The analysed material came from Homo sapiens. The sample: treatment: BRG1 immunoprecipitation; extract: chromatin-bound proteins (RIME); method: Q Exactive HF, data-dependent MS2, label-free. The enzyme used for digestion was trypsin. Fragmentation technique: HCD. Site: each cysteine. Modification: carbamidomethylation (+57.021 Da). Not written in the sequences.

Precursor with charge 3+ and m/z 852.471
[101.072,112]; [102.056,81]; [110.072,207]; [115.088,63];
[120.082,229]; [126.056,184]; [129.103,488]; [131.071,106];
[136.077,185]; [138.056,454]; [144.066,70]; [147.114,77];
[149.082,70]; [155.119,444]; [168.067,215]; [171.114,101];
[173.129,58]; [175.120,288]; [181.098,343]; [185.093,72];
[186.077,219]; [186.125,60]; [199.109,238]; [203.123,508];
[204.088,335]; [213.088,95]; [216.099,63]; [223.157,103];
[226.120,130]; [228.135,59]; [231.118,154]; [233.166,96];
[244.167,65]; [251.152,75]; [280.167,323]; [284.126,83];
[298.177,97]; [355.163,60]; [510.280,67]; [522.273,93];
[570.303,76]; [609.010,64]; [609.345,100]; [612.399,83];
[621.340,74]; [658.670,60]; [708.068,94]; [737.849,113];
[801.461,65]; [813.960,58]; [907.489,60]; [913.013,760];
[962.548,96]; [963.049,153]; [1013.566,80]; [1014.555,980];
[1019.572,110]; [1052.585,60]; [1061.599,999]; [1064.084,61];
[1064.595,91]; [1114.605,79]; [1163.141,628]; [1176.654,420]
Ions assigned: nothing assigned
Plausible peptides: unknown